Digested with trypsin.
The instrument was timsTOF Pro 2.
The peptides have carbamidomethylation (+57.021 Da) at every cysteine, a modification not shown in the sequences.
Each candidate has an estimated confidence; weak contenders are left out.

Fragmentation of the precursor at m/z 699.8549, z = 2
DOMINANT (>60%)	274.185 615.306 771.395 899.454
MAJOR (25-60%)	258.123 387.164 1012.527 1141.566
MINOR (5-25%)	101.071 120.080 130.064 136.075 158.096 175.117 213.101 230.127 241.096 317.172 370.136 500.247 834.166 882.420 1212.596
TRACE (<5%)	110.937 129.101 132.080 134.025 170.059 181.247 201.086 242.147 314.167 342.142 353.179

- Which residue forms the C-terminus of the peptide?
  That is arginine (R).

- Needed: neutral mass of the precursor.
  Subtract 1.00728 from the m/z and multiply the result by 2: 1397.695 Da.

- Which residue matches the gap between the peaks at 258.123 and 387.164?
  The residue matching the gap of 129.041 is glutamate (E), residue mass 129.043.

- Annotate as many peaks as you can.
  101.071 → immonium Q
175.117 → y1
201.086 → int. AE
230.127 → a2
242.147 → int. LQ
258.123 → b2
274.185 → y2
314.167 → int. AEL
387.164 → b3
500.247 → b4
615.306 → y5
771.395 → y7
882.420 → y8-17
899.454 → y8
1012.527 → y9
1141.566 → y10

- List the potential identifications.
  WAELQGVPEDVR
Posterior probability: 0.99

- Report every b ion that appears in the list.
  b2, b3 and b4.

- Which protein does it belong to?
  pyruvate, phosphate dikinase (GSPATT00012163001, A0D0P4), residues 158 to 169 (shared; other genes: 1).

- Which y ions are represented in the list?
  y1, y2, y5, y7, y8, y9 and y10.

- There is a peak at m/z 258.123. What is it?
  The signal at m/z 258.123 corresponds to b2, namely the first 2 residues (WA), charge 1+.